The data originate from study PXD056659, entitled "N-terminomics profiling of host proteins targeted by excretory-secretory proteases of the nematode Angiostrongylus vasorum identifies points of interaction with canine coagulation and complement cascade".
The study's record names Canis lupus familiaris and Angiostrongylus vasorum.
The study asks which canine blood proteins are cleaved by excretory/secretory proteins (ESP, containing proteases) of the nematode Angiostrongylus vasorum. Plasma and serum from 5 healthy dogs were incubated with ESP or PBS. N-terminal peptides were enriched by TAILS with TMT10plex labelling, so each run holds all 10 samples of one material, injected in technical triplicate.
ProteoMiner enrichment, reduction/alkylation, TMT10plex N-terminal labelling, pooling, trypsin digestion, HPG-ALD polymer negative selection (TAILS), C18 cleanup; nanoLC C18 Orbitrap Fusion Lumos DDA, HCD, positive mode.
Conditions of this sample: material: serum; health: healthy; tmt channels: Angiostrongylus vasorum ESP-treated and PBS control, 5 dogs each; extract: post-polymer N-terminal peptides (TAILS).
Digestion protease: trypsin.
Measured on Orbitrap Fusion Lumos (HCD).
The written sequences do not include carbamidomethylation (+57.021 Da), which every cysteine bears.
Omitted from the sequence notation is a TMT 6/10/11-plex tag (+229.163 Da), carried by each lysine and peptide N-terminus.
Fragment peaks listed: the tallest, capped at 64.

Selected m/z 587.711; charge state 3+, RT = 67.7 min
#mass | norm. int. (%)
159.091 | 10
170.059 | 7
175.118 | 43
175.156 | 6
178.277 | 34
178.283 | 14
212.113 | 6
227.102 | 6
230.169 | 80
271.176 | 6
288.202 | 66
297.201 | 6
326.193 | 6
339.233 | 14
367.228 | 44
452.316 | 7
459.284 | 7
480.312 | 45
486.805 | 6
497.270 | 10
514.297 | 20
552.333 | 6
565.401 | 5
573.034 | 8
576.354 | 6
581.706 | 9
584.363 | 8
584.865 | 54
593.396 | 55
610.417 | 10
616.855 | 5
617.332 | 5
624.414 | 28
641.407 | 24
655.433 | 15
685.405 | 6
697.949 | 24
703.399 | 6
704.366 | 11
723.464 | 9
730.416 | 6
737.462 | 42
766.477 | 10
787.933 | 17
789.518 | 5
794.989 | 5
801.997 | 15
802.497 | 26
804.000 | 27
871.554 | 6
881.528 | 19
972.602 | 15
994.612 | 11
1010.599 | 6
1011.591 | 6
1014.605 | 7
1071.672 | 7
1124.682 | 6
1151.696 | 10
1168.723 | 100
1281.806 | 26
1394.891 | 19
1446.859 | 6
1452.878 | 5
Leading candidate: HLLPVTKPEIR, confident, 99%
Elemental formula: C76[13C]8H143N19[15N]2O19
Matched intensity: 73%
Cleavages seen: 9 of 10
Precursor neutral mass: 1760.111 Da
Order not fixed by the main ion series: P8-E9
Identified fragments: 175.118 = y1 | 227.102 = internal PE | 230.169 = cleaved tag | 271.176 = y2-NH3 | 288.202 = y2 | 297.201 = b3^2+ | 339.233 = a1 | 367.228 = b1 | 452.316 = a2 | 480.312 = b2 | 486.805 = y6^2+ | 497.270 = y4-NH3 | 514.297 = y4 | 565.401 = a3 | 576.354 = y8-NH3^2+ | 581.706 = precursor-H2O^3+ | 584.363 = internal KPE | 584.865 = y8^2+ | 593.396 = b3 | 624.414 = b7^2+ | 641.407 = y9^2+ | 655.433 = internal PVTK | 685.405 = internal TKPE | 697.949 = y10^2+ | 737.462 = b9^2+ | 789.518 = b5 | 871.554 = y5 | 881.528 = internal PVTKPE | 972.602 = y6 | 1071.672 = y7 | 1151.696 = y8-NH3 | 1168.723 = y8 | 1281.806 = y9 | 1394.891 = y10